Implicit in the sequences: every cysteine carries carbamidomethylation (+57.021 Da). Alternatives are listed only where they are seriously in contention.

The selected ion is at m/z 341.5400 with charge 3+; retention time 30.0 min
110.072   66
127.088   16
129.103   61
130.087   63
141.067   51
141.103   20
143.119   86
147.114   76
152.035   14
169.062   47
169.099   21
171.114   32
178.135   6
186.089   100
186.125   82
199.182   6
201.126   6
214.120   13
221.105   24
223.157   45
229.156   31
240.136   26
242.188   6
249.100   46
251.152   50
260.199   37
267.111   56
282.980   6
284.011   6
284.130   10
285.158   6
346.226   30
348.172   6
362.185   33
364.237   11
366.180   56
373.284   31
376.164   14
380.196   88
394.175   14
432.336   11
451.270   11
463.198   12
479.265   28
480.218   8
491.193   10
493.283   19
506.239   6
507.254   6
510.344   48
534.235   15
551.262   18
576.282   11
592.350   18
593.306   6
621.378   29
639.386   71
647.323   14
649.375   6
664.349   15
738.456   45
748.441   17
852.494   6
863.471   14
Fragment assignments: 110.072 -> immonium H; 129.103 -> y1-H2O+; 130.087 -> y1-NH3+; 143.119 -> a2+; 147.114 -> y1+; 171.114 -> b2+; 242.188 -> y2-H2O+; 260.199 -> y2+; 285.158 -> b3+; 348.172 -> internal VEH-H2O; 362.185 -> internal EHI-H2O; 364.237 -> internal HIL; 366.180 -> internal VEH; 373.284 -> y3+; 380.196 -> internal EHI; 479.265 -> internal VEHI; 493.283 -> internal EHIL; 510.344 -> y4+; 621.378 -> y5-H2O+; 639.386 -> y5+; 738.456 -> y6+; 852.494 -> y7+
Proposed sequence: VANVEHILK, firm, 99%
Theoretical neutral mass: 1021.5920 Da; Precursor mass error: +6.0 ppm; Matched intensity: 49%; Cleavages seen: 7 of 8; From protein: Cytosolic 5'-nucleotidase 3A (NT5C3A, Q9H0P0); Position in protein: 288-296

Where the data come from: The sample comes from Homo sapiens. The spectra were recorded with HCD fragmentation.